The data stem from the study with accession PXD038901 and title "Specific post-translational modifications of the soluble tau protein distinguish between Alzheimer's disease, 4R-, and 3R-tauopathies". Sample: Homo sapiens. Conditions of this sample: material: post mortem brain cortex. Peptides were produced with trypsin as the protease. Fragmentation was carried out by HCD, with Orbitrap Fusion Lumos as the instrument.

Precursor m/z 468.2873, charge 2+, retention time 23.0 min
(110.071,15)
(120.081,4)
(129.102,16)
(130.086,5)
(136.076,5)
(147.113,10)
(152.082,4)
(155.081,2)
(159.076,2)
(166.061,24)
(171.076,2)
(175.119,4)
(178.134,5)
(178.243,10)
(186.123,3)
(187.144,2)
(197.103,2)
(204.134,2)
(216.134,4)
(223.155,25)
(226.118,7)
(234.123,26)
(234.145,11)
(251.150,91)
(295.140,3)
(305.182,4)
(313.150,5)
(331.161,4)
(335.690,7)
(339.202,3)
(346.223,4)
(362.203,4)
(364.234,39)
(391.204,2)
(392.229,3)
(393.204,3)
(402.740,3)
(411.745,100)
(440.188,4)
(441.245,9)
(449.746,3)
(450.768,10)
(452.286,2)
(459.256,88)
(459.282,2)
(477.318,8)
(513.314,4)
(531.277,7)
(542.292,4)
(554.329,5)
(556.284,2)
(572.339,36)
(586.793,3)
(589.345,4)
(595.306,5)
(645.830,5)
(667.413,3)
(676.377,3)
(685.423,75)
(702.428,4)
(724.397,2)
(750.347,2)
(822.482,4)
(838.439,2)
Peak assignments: {"147.113": "y(1)", "234.145": "y(2)", "305.182": "y(3)", "362.203": "y(4)", "459.256": "y(5)", "572.339": "y(6)", "685.423": "y(7)", "822.482": "y(8)", "411.745": "y(8)(2+)", "251.150": "b(2)", "364.234": "b(3)", "477.318": "b(4)", "702.428": "b(7)", "129.102": "y(1)-18", "130.086": "y(1)-17", "216.134": "y(2)-18", "441.245": "y(5)-18", "554.329": "y(6)-18", "667.413": "y(7)-18", "402.740": "y(8)-18(2+)", "346.223": "b(3)-18", "223.155": "a(2)", "459.282": "precursor-18(2+)", "155.081": "int PG", "159.076": "int AS", "226.118": "int PGA", "313.150": "int PGAS", "339.202": "int LPGA", "110.071": "imm(H)"}
Possible sequences:
* LHLLPGASK - secure
Modifications: none | Elemental formula: C43H74N12O11 | Share of listed intensity explained: 77% | Cleavages seen: 8 of 8 | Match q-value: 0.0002 | Neutral mass: 934.560 Da | Residues the ladder does not order: none